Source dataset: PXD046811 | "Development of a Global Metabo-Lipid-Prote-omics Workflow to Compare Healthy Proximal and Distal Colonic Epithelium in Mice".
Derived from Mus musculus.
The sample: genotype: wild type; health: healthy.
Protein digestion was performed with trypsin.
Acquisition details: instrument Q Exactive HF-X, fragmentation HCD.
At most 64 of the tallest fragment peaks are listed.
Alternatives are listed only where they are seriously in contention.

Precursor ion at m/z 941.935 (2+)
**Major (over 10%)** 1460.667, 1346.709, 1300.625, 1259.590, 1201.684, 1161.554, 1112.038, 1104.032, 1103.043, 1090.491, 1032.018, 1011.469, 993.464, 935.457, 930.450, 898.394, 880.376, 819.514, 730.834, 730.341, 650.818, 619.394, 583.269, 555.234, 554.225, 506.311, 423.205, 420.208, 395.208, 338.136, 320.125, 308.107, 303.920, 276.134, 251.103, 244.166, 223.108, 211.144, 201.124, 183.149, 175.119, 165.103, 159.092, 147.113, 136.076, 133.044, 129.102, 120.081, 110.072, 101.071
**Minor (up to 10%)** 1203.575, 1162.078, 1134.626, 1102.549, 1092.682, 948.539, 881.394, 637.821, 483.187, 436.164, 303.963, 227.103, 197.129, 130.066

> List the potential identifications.
1) AGFFC(cam)PIC(cam)SLFYSGEK [90%]

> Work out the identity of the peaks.
101.071 a(2)+ | 120.081 immonium F | 129.102 y(1)-H2O+ | 133.044 immonium C(cam) | 136.076 immonium Y | 147.113 y(1)+ | 276.134 b(3)+ | 395.208 a(4)+ | 420.208 y(4)+ | 423.205 b(4)+ | 583.269 y(5)+ | 650.818 y(11)++ | 730.341 y(6)+ | 730.834 y(12)++ | 930.450 y(8)+ | 1090.491 y(9)+ | 1203.575 y(10)+ | 1300.625 y(11)+ | 1460.667 y(12)+